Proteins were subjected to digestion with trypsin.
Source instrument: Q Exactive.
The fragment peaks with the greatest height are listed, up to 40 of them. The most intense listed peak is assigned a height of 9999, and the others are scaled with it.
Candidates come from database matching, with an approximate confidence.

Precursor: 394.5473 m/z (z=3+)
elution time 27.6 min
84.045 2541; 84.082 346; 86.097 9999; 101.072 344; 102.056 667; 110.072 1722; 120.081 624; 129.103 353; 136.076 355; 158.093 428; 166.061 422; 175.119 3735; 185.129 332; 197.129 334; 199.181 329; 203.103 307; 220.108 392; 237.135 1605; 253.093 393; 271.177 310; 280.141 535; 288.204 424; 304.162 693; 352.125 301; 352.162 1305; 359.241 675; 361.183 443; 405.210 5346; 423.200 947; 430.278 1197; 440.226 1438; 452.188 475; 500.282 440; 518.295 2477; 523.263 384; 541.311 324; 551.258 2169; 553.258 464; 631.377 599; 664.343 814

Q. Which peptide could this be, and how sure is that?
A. {"VHDAQLLTER": "99%"}

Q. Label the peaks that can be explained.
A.
m/z 86.097: imm L/I
m/z 405.210: y3
m/z 175.119: y1
m/z 84.045: imm E-H2O
m/z 518.295: y4
m/z 551.258: b5
m/z 110.072: imm H
m/z 237.135: b2
m/z 352.162: b3
m/z 423.200: b4
m/z 664.343: b6
m/z 304.162: y2
m/z 102.056: imm E
m/z 631.377: y5
m/z 452.188: internal HDAQ
m/z 500.282: y4-H2O
m/z 158.093: y1-NH3
m/z 253.093: internal HD
m/z 523.263: a5
m/z 101.072: imm Q
Apparently also in the isolation window: AAHLC[Carbamidomethyl]AEAALR (3+, m/z 394.87): b3 280.141, y2 288.204, y3 359.241, y4 430.278, b5 553.258